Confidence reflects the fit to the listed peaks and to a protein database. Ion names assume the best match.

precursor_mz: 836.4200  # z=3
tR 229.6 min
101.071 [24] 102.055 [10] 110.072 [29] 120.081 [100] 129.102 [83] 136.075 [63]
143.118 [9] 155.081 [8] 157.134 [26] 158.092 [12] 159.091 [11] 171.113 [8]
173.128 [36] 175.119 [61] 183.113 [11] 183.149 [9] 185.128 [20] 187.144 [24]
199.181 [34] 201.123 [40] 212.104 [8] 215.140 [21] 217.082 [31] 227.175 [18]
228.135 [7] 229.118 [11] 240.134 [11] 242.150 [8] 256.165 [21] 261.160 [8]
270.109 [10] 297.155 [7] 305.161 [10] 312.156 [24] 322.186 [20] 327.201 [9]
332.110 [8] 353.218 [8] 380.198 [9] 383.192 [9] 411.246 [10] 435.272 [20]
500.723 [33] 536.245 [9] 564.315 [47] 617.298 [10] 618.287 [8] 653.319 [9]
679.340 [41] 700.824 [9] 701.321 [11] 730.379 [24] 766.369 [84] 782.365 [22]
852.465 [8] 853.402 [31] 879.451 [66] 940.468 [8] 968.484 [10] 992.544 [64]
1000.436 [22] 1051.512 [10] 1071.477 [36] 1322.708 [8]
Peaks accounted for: a1 at 101.071, imm. E at 102.055, imm. F at 120.081, int(AI-CO) at 157.134, y1-NH3 at 158.092, int(IS-CO) at 173.128, y1 at 175.119, int(IS-H2O) at 183.113, int(AI) at 185.128, int(TL-CO) at 187.144, int(LL-CO) at 199.181, int(IS) at 201.123, int(TL) at 215.140, int(DT) at 217.082, int(LL) at 227.175, b2 at 228.135, int(VE) at 229.118, int(LF) at 261.160, y2-NH3 at 305.161, y2 at 322.186, int(SDE) at 332.110, y3 at 435.272, y4 at 564.315, b6-H2O at 653.319, y5 at 679.340, y6 at 766.369, b7-H2O at 782.365, b8-H2O at 853.402, y7 at 879.451, y8 at 992.544
Possible sequences:
* QVEKAN[Deamidated]EAMAIDTLLISDELFR: 40%
* Q[Deamidated]VEKANEAMAIDTLLISDELFR: 35%
* QVEKANEAMAIDTLLISDELFR as its M+1 isotope: 15%
Protein match: Protein pelota homolog (PELO, Q9BRX2); Position in protein: 298-319; Protein's organism: Homo sapiens; Precursor neutral mass: 2506.238 Da

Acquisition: The sample under study is from Homo sapiens. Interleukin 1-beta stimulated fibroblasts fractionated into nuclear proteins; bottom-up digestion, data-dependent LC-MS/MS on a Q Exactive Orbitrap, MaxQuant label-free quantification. Conditions of this sample: material: fibroblast cells; treatment: interleukin 1-beta; extract: nuclear protein fraction; method: data-dependent LC-MS/MS, Q Exactive, label-free. The sample was digested using trypsin. The peptide ions were fragmented by HCD.